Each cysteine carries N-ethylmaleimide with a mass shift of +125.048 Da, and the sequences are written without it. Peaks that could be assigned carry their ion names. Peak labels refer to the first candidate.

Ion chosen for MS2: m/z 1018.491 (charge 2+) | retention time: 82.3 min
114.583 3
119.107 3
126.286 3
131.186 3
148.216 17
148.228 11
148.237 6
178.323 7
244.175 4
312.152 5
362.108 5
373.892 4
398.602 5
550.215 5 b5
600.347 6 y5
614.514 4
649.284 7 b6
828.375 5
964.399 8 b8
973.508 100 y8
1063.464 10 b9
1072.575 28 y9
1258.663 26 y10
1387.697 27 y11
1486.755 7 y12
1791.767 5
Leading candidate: GVDYDVEWVPFETQPVR
Estimated confidence: fairly confident
PTMs: none
Elemental formula: C94H134N22O29
Monoisotopic mass: 2034.9687 Da
Matched intensity: 71%
From protein: Arylamine N-acetyltransferase 1 (FGENESH: predicted gene_7.304, A0A0K3CGG6)
Location: 329-345
Taxon: Rhodotorula toruloides
Precursor neutral mass: 2034.967 Da
Order not fixed by the main ion series: G1-D5, P10-E12, T13-R17

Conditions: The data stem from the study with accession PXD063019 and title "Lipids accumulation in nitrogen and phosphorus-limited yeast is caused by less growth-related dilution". Organisms in this study: Yarrowia lipolytica and Rhodotorula toruloides. Sample conditions: strain: IFO0880; material: cells; method: label-free data-dependent acquisition, Orbitrap Fusion Lumos. Enzyme: trypsin. Fragmentation used: HCD.